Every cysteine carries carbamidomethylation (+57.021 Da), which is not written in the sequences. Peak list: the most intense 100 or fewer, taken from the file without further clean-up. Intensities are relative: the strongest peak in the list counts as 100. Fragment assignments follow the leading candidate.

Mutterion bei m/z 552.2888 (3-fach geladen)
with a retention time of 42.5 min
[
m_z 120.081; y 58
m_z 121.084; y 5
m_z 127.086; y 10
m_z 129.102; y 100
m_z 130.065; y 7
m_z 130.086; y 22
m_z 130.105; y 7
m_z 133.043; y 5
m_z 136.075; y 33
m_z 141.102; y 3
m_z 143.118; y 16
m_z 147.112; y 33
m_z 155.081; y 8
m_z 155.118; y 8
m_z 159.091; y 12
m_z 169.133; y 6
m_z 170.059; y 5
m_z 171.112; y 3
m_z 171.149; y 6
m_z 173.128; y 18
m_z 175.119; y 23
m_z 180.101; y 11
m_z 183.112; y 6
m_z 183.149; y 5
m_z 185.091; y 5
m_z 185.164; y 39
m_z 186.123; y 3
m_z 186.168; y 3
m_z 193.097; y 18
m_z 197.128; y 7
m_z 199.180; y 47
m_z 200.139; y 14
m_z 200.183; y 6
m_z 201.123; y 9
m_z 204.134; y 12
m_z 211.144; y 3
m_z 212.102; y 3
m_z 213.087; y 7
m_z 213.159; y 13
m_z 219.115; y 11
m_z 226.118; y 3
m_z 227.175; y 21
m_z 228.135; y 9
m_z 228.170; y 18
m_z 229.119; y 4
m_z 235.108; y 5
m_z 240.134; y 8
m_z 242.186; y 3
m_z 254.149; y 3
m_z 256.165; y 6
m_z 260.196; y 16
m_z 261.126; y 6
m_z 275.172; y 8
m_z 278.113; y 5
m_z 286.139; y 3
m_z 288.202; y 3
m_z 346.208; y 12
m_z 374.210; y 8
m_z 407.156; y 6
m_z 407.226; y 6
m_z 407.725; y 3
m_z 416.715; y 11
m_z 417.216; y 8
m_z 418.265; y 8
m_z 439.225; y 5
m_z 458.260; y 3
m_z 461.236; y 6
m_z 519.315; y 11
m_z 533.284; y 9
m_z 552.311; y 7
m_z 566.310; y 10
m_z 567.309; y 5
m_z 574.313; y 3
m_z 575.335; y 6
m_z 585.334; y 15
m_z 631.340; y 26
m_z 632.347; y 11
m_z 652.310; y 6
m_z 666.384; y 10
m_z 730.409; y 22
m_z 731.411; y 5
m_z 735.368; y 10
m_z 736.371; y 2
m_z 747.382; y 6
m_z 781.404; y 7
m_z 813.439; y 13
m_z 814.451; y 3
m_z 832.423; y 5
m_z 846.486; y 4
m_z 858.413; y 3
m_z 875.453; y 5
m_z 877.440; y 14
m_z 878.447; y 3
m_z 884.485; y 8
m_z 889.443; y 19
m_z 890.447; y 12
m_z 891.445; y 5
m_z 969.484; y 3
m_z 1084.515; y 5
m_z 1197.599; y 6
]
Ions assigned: y1 +K 147.112, y2 +I 260.196, y4 +GT 418.265, y5 +T 519.315, y6 +F 666.384, y7 +D 781.404, y9 +ST 969.484, y10 +D 1084.515, y11 +L 1197.599, b2 +LS 201.123, b4 +EK 458.260, y1-H2O 129.102, y1-NH3 130.086, y2-H2O 242.186, b2-H2O 183.112, a2 173.128, immonium F 120.081, immonium F isotope 121.084, y1-H2O isotope 130.105
Candidate: LSEKLDSTDFTGTIK [very strong]
Modified residues: none | Chemical formula: C72H119N17O27 | Theoretical neutral mass: 1653.8461 Da | Precursor mass error: -0.9 ppm | Matched intensity: 30% | Taxon: Homo sapiens | Stretches of unproven order: L1-S2, E3-K4, S7-T8, G12-T13

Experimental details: Origin (species): Homo sapiens. Recorded for this sample: strain: UM-UC-3; material: cultured cells; genotype: HDAC5 overexpression (lentiviral); health: urothelial carcinoma; medium: DMEM GlutaMAX with 10% fetal calf serum. Proteolytic enzyme: trypsin. The spectra come from Q Exactive, and fragmentation was by HCD.